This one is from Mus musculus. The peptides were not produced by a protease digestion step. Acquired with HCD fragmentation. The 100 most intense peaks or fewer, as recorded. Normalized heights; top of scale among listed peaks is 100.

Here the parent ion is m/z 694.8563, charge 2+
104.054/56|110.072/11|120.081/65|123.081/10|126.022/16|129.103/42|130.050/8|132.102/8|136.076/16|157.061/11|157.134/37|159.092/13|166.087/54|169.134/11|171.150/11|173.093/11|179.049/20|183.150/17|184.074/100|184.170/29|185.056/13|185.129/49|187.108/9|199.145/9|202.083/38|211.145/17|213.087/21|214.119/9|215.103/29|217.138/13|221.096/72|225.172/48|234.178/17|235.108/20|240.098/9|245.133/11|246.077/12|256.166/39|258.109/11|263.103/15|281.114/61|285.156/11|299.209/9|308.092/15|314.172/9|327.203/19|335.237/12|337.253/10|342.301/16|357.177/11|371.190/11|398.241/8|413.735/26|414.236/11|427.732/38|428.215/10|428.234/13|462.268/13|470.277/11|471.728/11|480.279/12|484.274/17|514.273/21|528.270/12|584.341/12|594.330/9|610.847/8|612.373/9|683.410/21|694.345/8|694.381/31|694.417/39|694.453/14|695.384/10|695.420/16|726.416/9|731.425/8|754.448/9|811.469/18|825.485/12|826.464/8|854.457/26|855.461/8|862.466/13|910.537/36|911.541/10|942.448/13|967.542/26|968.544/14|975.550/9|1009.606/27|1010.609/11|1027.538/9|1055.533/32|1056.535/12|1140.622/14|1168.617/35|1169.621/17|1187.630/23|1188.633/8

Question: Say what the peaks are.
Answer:
y2 +MA: 221.10
y6: 731.43
y7 +M: 862.47
y8 +L: 975.55
y10 +PD: 1187.63
b2 +SN: 202.08
b8: 942.45
b8++: 471.73
b9 +L: 1055.53
b9++: 528.27
b10 +I: 1168.62
b2-H2O: 184.07
b2-NH3: 185.06
a9: 1027.54
a10: 1140.62
imm M: 104.05
b9 M+1: 1056.54
b10 M+1: 1169.62
y10 M+1: 1188.63

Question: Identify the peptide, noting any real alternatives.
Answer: SNPDLMRQLIMA, 99%

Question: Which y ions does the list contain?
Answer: y2, y6, y7, y8 and y10.